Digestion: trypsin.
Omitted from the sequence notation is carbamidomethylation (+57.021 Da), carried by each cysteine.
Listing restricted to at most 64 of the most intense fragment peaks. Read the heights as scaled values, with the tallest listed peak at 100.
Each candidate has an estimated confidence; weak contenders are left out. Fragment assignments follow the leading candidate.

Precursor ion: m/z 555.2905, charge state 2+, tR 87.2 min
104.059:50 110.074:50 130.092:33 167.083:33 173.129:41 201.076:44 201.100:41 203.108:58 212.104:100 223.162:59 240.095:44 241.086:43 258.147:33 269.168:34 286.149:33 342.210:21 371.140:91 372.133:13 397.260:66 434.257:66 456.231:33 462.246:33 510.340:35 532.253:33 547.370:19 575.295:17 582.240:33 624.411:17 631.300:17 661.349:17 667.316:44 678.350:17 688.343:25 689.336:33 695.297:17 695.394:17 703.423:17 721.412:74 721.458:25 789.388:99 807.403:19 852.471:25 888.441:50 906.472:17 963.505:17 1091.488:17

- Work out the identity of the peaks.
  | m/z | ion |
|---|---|
| 371.140 | b3-H2O |
| 397.260 | y3 |
| 110.074 | Imm-H |
| 240.095 | b2-H2O |
| 241.086 | b2-NH3 |
| 510.340 | y4 |
| 130.092 | y1-NH3 |
| 456.231 | int MPNL |
| 462.246 | int PNLH |
| 582.240 | b5-H2O |
| 721.458 | y6 |
| 852.471 | y7 |
| 624.411 | y5 |
| 963.505 | b8 |
| 695.297 | b6-H2O |
| 372.133 | b3-NH3 |

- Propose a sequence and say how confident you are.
  QEMPNLHLK
Probability: 99%

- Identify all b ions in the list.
  b8.